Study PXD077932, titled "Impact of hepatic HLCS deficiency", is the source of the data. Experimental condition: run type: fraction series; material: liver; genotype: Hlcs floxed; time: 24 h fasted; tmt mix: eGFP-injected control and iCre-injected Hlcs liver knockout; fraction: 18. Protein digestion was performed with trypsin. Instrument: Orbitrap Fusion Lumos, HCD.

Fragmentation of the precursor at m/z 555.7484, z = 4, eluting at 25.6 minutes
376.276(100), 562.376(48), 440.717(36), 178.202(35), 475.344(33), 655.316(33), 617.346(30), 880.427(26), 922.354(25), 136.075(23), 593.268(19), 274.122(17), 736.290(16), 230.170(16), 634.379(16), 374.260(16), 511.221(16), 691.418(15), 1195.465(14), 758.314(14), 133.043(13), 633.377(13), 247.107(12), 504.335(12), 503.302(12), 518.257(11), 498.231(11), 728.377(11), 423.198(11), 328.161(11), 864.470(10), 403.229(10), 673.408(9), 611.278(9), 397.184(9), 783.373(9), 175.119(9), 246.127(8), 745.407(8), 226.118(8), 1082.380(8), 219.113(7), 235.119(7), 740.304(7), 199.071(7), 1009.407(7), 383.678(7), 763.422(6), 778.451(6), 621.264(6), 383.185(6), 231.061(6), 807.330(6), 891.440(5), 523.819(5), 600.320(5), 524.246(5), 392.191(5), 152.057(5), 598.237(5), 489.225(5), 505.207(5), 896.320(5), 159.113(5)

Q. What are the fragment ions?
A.
133.043  immonium C(cam)
230.170  whole tag
246.127  a2
274.122  b2
376.276  y1
475.344  y2
505.207  b8++
562.376  y3
598.237  b10++
621.264  int(PHEQE)
673.408  y4-H2O
691.418  y4
736.290  int(PHEQED)
778.451  y5
1009.407  b8
1195.465  b10

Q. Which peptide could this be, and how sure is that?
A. LC[+57.0215]PHEQEDADC[+57.0215]SSESVK[+229.1629]
Match probability: 0.99

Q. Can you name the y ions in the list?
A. y1, y2, y3, y4 and y5.

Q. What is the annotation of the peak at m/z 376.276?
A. m/z 376.276 = y1; the last residue (K), charge 1+.

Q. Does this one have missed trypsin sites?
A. Count: 0.

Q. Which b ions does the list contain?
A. b2, b8 and b10.